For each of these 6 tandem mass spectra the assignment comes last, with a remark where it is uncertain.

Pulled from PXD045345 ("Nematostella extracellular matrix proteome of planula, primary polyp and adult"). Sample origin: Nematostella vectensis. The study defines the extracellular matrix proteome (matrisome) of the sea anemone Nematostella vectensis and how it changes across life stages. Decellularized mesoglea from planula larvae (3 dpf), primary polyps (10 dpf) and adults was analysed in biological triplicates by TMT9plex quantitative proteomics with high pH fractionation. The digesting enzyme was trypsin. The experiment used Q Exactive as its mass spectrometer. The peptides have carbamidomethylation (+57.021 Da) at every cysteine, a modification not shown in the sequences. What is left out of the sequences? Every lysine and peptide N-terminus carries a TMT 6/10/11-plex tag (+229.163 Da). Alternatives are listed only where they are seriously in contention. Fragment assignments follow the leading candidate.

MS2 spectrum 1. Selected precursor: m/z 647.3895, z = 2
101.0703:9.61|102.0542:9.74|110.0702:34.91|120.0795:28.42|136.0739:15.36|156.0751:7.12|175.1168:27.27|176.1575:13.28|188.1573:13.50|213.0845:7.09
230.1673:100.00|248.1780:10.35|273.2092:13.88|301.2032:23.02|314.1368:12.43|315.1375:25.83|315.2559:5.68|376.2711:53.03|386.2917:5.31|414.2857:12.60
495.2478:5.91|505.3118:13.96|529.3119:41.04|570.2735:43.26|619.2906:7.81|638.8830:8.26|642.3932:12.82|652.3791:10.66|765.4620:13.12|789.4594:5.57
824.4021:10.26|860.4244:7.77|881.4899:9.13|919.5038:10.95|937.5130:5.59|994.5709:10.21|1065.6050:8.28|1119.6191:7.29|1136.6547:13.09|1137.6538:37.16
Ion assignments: y1 = 376.2711; y2 = 505.3118; y3 = 652.3791; b4 = 642.3932; b5 = 789.4594; a1 = 315.2559; Imm-E = 102.0542; Imm-F = 120.0795; cleaved tag = 230.1673
What it could be:
  LVAEFEK	45%

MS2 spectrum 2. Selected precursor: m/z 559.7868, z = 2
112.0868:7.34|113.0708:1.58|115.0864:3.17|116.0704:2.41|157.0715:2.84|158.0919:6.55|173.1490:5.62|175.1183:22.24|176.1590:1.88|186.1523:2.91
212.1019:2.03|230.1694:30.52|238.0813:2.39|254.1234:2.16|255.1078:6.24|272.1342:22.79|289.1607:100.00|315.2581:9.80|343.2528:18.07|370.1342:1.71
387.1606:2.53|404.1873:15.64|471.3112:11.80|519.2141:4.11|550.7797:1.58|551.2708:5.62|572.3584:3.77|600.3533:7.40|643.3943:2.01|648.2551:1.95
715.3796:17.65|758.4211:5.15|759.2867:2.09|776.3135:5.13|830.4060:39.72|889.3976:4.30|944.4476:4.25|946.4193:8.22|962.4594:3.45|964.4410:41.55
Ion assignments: y1 = 175.1183; y2 = 289.1607; y3 = 404.1873; y4 = 519.2141; y5 = 648.2551; y6 = 776.3135; b1 = 343.2528; b2 = 471.3112; b3 = 600.3533; b4 = 715.3796; b5 = 830.4060; b6 = 944.4476; y1-NH3 = 158.0919; y2-NH3 = 272.1342; y3-NH3 = 387.1606; y6-NH3 = 759.2867; a1 = 315.2581; a3 = 572.3584; precursor-H2O(2+) = 550.7797; precursor-NH3(2+) = 551.2708; Imm-R-NH3 = 112.0868; cleaved tag = 230.1694
What it could be:
  LQEDDNR	60%
  LQDEDNR	15%
The peaks leave doubt about the order of one residue pair.

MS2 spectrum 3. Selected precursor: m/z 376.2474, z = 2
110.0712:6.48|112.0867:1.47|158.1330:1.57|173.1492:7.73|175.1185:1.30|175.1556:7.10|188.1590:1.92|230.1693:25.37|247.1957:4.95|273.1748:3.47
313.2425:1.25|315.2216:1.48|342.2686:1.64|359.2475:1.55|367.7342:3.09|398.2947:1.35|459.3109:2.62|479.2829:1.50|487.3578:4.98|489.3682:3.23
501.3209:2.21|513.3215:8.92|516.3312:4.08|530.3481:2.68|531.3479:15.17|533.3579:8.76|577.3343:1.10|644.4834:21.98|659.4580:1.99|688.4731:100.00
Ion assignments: none
What it could be: unassigned

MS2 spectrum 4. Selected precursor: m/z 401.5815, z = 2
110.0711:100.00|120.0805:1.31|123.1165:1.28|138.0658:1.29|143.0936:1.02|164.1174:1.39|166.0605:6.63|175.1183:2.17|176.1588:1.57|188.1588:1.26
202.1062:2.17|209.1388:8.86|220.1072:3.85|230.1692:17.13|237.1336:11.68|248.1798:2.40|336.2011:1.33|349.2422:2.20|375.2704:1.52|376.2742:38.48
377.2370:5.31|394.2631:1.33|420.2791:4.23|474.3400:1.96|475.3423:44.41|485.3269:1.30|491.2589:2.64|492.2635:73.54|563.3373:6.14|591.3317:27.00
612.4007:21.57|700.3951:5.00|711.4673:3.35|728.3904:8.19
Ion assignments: none
What it could be: unknown

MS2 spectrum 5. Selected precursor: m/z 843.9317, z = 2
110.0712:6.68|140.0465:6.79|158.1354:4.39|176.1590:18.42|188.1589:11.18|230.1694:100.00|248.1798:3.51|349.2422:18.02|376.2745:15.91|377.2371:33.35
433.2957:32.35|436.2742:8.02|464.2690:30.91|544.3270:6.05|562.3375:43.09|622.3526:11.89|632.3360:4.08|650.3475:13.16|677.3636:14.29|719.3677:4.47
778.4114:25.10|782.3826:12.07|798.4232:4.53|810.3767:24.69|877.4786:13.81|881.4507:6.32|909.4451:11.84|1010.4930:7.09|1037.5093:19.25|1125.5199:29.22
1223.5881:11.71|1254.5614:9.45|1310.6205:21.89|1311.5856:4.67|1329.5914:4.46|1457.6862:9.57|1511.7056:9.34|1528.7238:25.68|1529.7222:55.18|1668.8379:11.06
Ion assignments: y1 = 376.2745; y2 = 433.2957; y3 = 562.3375; y4 = 677.3636; y9 = 1310.6205; b1 = 377.2371; b4 = 782.3826; b6 = 1010.4930; b7 = 1125.5199; b8 = 1254.5614; b9 = 1311.5856; y3-H2O = 544.3270; a1 = 349.2422; Imm-H = 110.0712; cleaved tag = 230.1694
What it could be:
  FHMHEVDEGK	80%

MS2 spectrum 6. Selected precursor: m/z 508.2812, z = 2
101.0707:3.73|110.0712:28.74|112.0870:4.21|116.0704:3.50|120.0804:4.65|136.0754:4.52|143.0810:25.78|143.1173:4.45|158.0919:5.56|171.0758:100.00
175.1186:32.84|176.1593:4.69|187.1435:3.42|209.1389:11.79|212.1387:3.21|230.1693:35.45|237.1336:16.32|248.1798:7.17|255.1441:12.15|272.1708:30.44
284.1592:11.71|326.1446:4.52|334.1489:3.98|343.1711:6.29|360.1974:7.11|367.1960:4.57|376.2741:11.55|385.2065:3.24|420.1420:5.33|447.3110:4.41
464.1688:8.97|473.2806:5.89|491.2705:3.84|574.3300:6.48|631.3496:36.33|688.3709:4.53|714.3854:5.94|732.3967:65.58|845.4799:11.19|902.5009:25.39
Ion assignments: none
What it could be: unknown